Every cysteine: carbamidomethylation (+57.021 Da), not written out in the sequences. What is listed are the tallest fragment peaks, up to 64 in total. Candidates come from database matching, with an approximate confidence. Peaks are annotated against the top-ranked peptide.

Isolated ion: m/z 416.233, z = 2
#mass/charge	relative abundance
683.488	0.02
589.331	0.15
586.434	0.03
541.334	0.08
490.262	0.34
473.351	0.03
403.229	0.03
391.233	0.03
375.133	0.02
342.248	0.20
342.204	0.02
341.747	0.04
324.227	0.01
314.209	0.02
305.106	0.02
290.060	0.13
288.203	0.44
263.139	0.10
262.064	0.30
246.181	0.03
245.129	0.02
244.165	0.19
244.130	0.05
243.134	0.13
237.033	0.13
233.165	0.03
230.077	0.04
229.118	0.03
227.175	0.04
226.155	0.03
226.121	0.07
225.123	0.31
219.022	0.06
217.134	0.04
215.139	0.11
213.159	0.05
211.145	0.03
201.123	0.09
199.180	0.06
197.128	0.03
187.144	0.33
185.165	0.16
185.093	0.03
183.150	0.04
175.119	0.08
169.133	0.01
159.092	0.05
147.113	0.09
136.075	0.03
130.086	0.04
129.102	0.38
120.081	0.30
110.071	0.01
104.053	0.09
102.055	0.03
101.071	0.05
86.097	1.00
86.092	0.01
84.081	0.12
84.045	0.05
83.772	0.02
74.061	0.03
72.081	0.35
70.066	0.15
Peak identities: V immonium at 72.08; L/I immonium at 86.10; a1 at 102.06; y1 at 175.12; int LV-28 at 185.17; int DL-28 at 201.12; int LV at 213.16; a2 at 215.14; b2-18 at 225.12; int DL at 229.12; b2 at 243.13; y2 at 288.20; a3 at 314.21; b3 at 342.20; y3 at 403.23; y4 at 490.26; y5 at 589.33
Shortlist:
- [Acetyl]-SLVSDLR (prob. 0.99)
PTMs: acetylation on the N-terminus
Elemental formula: C35H62N10O13
Intensity explained: 47%
Bond coverage: 5 of 6
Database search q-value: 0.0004
Organism: Psylliodes chrysocephalus

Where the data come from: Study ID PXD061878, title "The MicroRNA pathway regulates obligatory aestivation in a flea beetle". In terms of species, the sample is from Psylliodes chrysocephalus. Recorded for this sample: material: whole body, adult females (pool of 4). The proteins underwent trypsin digestion. How were the spectra acquired? On Q Exactive, using HCD.